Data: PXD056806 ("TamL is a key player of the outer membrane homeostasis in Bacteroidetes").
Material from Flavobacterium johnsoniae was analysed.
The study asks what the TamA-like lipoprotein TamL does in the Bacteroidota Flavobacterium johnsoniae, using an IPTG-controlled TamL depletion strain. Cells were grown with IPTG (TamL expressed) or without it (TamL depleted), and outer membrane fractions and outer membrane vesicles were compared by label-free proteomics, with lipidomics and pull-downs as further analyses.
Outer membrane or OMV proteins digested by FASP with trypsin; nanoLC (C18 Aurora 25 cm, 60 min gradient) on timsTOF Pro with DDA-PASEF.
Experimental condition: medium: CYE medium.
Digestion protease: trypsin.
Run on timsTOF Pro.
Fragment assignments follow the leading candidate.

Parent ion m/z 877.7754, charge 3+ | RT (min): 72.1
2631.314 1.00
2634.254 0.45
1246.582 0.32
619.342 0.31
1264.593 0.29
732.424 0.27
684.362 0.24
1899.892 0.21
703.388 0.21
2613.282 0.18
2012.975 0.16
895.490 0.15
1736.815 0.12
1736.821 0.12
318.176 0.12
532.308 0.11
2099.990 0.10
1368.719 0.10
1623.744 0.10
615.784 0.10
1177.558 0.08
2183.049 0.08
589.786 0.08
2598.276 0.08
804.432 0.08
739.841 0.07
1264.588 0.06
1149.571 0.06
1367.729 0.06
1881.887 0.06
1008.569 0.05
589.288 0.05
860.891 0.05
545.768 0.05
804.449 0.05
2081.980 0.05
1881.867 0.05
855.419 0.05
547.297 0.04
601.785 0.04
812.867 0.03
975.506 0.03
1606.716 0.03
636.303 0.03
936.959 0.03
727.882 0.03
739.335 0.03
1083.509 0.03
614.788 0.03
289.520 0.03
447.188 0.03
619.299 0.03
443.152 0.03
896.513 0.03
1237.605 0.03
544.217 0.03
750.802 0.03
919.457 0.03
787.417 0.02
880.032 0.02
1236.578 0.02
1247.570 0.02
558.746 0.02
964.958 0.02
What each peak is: 318.176 is y3, 447.188 is SPDF internal, 532.308 is y5, 545.768 is b11 2+, 547.297 is b5, 589.288 is b12 2+, 619.342 is y6, 636.303 is PDFLY internal, 684.362 is y12 2+, 703.388 is b7, 727.882 is y13 2+, 732.424 is y7, 787.417 is b8-NH3, 804.432 is b8, 895.490 is y8, 964.958 is y18 2+, 975.506 is b10, 1008.569 is y9, 1149.571 is a12, 1177.558 is b12, 1246.582 is b13-H2O, 1247.570 is b13-NH3, 1264.593 is b13, 1367.729 is y12, 1606.716 is b16-NH3, 1623.744 is b16, 1736.821 is b17, 1881.867 is b18-H2O, 1899.892 is b18, 2012.975 is b19, 2081.980 is b20-H2O, 2099.990 is b20, 2183.049 is b21-H2O, 2631.314 is precursor
Call: IRGGYGVTGNDSSPDFLYLSTIGNK
Match confidence: 99%
Chemical formula: C116H179N31O39
Explained intensity: 70%
Backbone bonds with an ion: 13 of 24
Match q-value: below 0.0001
Protein match: TonB-linked outer membrane protein, SusC/RagA family (SAMN05444388_101374, A0A1M5GE35)
Protein positions: 653-677
Species: Flavobacterium johnsoniae
Measured neutral mass: 2630.304 Da
Stretches of unproven order: I1-Y5, G6-V7, G9-N10, P14-F16, T21-I22, G23-K25